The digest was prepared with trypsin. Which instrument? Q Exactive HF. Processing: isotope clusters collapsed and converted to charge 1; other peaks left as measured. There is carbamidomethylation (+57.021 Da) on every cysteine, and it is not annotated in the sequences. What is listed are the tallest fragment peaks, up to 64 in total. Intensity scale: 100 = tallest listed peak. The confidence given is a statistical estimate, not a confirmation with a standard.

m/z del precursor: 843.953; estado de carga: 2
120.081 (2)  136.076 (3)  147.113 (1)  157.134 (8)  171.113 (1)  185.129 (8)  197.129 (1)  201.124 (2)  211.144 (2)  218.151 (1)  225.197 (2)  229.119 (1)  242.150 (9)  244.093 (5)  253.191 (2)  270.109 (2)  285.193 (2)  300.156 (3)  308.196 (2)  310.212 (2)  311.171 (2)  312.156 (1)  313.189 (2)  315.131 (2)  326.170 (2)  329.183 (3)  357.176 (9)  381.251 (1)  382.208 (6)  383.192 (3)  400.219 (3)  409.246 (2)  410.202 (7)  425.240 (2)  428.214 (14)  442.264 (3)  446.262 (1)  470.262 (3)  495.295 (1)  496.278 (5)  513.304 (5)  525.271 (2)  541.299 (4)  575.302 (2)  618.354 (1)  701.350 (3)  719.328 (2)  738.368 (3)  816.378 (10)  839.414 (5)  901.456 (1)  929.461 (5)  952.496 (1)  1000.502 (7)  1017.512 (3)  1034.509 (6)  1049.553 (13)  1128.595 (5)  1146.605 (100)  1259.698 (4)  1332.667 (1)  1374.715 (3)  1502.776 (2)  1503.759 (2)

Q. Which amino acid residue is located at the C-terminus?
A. K = lysine.

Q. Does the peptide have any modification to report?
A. Negative.

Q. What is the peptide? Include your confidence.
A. ALGADLPPLTYEDLAK (prob. 99%)

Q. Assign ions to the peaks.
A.
1146.605  y10
428.214  b5
1049.553  y9
357.176  LGAD internal
242.150  b3
185.129  b2
157.134  a2
410.202  b5-H2O
244.093  GAD internal
1128.595  y10-H2O
839.414  y7
513.304  a6
541.299  b6
1259.698  y11
1374.715  y12
738.368  y6
701.350  PPLTYE internal
400.219  a5
300.156  ADL internal
136.076  imm Y
409.246  PPLT internal
575.302  y5
1502.776  y14
313.189  b4
308.196  LPP internal
201.124  y2-NH3
285.193  a4
211.144  LP internal
326.170  DLP internal
719.328  PLTYED internal
147.113  y1
229.119  DL internal
218.151  y2
171.113  LG internal
446.262  y4
952.496  y8

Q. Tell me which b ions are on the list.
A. b2, b3, b4, b5 and b6.